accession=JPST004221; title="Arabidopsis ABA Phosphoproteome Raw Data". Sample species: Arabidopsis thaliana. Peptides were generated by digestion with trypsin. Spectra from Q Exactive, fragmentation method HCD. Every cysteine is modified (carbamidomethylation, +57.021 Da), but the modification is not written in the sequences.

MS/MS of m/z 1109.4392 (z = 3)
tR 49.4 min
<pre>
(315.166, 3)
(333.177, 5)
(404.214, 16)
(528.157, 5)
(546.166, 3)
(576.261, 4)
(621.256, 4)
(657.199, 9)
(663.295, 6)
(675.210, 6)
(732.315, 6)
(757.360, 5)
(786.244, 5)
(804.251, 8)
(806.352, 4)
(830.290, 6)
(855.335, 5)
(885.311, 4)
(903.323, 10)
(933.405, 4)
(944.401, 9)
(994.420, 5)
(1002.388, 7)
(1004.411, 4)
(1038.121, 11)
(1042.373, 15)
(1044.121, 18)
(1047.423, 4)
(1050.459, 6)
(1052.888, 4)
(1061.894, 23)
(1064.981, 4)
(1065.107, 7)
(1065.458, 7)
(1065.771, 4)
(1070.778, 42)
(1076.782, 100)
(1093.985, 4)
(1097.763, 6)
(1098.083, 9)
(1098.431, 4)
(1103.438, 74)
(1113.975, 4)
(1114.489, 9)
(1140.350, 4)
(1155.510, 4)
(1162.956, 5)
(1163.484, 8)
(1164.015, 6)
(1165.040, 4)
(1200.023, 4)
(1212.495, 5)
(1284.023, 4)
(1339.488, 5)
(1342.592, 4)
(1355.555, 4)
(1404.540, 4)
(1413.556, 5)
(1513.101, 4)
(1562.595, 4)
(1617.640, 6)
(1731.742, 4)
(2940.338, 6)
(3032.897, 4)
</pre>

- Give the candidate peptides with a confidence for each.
  EGEDDEEVVNKEEDLQEAKT[Phospho]ES[Phospho]SGDAEGK 95%

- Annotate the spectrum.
  333.18 y3, 404.21 y4, 576.26 y6, 663.30 y7, 830.29 y8, 1140.35 y10, 1339.49 y12, 855.34 y15 2+, 1162.96 y20 2+, 1212.50 y21 2+, 1047.42 y27 3+, 546.17 b5, 675.21 b6, 804.25 b7, 903.32 b8, 1002.39 b9, 1617.64 b14, 994.42 b17 2+, 1093.99 b19 2+, 1404.54 b24 2+, 315.17 y3-H2O, 732.32 y8-H3PO4, 1042.37 y10-H3PO4, 621.26 y12-H3PO4 2+, 806.35 y15-H3PO4 2+, 1113.98 y20-H3PO4 2+, 528.16 b5-H2O, 657.20 b6-H2O, 786.24 b7-H2O, 885.31 b8-H2O, 1098.43 b10-H2O, 1355.56 b12-H2O, 1200.02 b21-H3PO4 2+, 1513.10 b27-H3PO4 2+, 1076.78 prec-H3PO4 3+, 1103.44 prec-H2O 3+